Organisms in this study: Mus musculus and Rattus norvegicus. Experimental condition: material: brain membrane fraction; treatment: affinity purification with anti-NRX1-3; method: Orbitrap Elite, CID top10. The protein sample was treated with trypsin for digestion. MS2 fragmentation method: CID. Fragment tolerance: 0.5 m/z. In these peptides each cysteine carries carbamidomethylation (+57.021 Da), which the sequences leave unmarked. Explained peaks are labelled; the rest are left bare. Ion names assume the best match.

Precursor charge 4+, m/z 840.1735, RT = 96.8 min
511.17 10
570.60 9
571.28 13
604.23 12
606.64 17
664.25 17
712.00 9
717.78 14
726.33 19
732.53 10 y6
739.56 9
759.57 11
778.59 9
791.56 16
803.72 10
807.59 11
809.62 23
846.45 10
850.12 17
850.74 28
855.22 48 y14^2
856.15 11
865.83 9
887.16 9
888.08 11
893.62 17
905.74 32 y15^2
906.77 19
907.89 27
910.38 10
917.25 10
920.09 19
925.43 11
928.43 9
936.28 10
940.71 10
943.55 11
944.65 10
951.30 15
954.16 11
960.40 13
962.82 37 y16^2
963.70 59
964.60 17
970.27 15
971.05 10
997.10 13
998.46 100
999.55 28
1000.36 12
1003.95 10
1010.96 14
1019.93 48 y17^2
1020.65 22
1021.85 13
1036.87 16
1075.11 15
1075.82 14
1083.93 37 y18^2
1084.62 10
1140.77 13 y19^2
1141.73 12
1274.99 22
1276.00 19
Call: FTLSCAEPATLQ[Deamidated]LDTPVADDRWHMVLLTR - 0.40 or FTLSCAEPATLQLDTPVADDR[Deamidated]WHMVLLTR - 0.15